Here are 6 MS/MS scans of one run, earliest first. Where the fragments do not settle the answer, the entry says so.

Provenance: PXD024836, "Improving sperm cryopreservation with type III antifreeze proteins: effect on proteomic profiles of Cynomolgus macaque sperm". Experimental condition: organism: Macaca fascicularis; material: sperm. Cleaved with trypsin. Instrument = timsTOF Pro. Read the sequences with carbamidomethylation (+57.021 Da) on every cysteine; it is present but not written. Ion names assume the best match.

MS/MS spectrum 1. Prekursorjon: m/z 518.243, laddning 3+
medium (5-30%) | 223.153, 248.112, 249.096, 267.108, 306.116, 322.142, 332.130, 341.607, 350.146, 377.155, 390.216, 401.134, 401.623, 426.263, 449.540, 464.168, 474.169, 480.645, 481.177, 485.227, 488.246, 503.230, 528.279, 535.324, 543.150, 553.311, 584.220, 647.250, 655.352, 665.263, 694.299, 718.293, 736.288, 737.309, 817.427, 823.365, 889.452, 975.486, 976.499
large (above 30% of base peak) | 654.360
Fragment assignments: 249.096 (b_2); 322.142 (a_3); 332.130 (b_3-H2O); 350.146 (b_3); 481.177 (b_4); 488.246 (y_8++); 553.311 (y_4); 647.250 (b_6-H2O); 654.360 (y_5); 665.263 (b_6); 718.293 (b_7-H2O); 736.288 (b_7); 817.427 (y_6); 975.486 (y_8)
Proposed sequence: (pyro)-EHTMPSAYTQHLR
Confidence: leaning, 70%
Competing matches: anything else, doubtful, 30%

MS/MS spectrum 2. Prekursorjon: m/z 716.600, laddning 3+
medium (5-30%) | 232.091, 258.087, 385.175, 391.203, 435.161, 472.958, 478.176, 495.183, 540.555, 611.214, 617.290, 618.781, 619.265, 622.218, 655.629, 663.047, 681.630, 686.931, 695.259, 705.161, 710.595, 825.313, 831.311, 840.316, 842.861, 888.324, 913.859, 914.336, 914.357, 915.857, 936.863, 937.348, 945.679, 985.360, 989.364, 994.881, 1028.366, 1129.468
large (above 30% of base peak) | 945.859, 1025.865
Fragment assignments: 258.087 (b_2); 478.176 (b_8++); 495.183 (y_8++); 611.214 (internal PDTCH); 710.595 (p-H2O+++); 831.311 (y_6); 888.324 (y_7); 913.859 (y_16-CH4SO++); 914.357 (y_16-CH4SO++ iso1); 936.863 (y_16-H2O++); 937.348 (y_16-NH3++); 945.859 (y_16++); 989.364 (y_8); 1025.865 (y_17++); 1129.468 (y_10-CH4SO)
Proposed sequence: PCPDTCHSGFTGM(ox)FCSDR
Confidence: fairly confident, 90%

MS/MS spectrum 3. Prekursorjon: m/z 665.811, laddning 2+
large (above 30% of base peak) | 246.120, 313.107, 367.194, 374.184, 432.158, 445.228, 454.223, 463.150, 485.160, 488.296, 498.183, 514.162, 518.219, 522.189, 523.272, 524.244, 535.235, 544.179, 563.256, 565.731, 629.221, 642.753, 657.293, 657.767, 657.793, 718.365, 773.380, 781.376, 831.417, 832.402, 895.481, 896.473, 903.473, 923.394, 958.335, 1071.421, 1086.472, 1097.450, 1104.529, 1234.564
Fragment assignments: 657.293 (p-NH3++); 657.793 (p-NH3++ iso1); 831.417 (y_7); 958.335 (b_8); 1071.421 (b_9); 1104.529 (y_9)
Proposed sequence: PESWNNDDILK
Confidence: tentative, 60%
Competing matches: anything else, tentative, 40%

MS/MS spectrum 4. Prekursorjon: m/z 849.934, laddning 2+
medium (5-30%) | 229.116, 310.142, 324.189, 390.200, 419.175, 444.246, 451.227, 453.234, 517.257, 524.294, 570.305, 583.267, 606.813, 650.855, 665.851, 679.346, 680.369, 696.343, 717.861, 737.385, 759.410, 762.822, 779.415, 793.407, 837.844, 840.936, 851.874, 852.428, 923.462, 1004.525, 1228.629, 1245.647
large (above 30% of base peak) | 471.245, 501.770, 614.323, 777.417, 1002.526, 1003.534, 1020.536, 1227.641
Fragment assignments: 229.116 (b_2); 324.189 (b_3-H2O); 453.234 (b_4-H2O); 471.245 (b_4); 679.346 (y_12++); 680.369 (y_6-H2O); 696.343 (b_6); 777.417 (y_7-H2O); 793.407 (b_7); 840.936 (p-H2O++); 1003.534 (y_9); 1228.629 (y_11)
Proposed sequence: VEIEPQPQ(-nh3)PEPTPVR
Confidence: doubtful, 20%
Competing matches: VEIEPQ(-nh3)PQPEPTPVR, doubtful, 10%; anything else, leaning, 70%
The site of the modification is ambiguous.

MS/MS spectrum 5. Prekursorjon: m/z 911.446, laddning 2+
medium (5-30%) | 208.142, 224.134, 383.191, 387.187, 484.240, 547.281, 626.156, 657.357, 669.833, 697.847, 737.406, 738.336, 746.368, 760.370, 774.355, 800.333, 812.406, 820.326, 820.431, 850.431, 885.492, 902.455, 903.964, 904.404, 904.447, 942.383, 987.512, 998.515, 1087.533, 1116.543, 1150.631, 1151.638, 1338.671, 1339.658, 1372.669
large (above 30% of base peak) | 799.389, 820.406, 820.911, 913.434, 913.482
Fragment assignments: 383.191 (b_4); 484.240 (b_5); 669.833 (y_11++); 850.431 (y_7); 902.455 (p-H2O++); 1338.671 (y_11)
Proposed sequence: PVGETPDYINFNNITK
Confidence: tentative, 55%
Competing matches: anything else, tentative, 45%

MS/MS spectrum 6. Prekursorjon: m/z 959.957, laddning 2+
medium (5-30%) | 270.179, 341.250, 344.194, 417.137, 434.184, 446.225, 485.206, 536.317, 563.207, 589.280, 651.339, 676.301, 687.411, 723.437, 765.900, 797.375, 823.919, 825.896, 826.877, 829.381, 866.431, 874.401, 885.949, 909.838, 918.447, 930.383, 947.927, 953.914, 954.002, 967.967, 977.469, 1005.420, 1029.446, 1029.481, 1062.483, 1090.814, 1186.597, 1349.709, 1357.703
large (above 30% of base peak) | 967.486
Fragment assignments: 536.317 (y_4); 563.207 (b_5); 651.339 (y_5); 676.301 (b_6); 866.431 (y_7); 1029.481 (y_8)
Proposed sequence: FQDGDLTLYQSN(deam)TFLR
Confidence: fairly confident, 85%
Competing matches: anything else, doubtful, 15%